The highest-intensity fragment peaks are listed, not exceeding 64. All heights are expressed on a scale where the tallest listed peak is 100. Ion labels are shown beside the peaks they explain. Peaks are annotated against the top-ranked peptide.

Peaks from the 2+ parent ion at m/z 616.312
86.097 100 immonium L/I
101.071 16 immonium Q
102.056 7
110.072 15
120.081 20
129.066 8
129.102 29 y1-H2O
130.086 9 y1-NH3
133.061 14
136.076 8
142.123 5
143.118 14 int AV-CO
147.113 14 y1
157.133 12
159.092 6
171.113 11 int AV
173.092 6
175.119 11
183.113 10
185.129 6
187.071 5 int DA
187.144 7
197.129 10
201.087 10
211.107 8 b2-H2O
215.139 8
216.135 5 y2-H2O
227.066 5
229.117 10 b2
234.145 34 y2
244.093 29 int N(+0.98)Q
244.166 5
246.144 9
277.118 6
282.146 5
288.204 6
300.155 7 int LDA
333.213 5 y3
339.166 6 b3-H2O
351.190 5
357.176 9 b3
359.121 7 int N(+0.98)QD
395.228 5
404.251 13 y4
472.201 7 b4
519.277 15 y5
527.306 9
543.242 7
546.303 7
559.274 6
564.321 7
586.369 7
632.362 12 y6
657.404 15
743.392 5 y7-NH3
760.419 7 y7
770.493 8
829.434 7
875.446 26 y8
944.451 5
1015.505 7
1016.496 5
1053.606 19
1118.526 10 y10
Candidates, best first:
#1 LN(+0.98)QDQLDAVSK	0.95
Modified residues: deamidation on N2; Chemical formula: C51H86N14O21; Monoisotopic mass: 1230.6092 Da; Share of listed intensity explained: 57%; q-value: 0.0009; Protein: Caprin-1 (CAPRIN1, Q14444); Order taken from the database: none

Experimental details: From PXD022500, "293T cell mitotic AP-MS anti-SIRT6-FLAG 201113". Material from Homo sapiens was analysed. Sample details: strain: HEK293T; material: cells; treatment: paclitaxel (mitotic arrest); time: mitosis; medium: DMEM with 10% fetal bovine serum; extract: anti-FLAG immunoprecipitation, in-gel digest. The enzyme used for digestion was trypsin. Instrument: Q Exactive HF, HCD.